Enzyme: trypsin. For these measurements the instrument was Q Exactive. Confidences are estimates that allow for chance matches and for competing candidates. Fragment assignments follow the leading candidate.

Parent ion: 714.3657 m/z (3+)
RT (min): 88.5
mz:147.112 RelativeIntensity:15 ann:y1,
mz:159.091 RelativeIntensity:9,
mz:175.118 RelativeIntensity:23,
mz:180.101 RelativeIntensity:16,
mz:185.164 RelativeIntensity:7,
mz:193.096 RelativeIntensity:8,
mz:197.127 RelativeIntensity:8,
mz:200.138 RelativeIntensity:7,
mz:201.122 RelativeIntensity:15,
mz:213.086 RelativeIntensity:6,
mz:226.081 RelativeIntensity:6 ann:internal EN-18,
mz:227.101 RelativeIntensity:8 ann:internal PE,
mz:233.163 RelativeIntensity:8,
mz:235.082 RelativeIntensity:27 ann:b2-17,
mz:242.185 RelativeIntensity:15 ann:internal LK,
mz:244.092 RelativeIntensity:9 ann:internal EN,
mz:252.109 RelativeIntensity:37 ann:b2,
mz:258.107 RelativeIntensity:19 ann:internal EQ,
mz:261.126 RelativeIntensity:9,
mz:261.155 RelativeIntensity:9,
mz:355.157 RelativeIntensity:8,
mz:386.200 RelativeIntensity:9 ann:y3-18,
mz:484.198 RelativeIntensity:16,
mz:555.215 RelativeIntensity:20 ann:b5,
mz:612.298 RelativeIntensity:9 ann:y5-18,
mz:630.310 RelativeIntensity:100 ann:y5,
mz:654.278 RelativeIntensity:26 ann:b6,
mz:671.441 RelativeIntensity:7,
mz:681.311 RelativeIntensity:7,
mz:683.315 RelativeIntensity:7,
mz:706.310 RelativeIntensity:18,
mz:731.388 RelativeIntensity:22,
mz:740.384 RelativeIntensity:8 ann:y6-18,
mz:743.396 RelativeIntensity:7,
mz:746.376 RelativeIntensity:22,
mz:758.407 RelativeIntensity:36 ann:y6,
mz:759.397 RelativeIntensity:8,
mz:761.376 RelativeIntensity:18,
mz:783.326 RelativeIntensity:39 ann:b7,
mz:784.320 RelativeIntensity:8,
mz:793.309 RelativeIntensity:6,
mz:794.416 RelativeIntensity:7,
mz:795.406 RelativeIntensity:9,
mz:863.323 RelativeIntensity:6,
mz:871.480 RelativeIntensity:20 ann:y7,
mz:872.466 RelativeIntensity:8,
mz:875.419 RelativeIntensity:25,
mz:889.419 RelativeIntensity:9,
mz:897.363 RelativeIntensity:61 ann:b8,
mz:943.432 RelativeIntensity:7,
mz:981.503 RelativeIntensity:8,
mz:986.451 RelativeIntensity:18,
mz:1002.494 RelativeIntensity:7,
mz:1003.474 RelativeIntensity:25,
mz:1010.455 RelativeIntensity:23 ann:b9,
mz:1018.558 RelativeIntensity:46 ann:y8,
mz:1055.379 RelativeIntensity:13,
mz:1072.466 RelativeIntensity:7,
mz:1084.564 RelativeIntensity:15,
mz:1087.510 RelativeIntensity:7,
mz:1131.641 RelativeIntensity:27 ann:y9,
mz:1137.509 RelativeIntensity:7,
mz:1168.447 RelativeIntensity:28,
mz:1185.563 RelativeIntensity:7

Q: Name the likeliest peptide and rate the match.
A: NHSTDVENILFLKPEQEK
Certainty: very high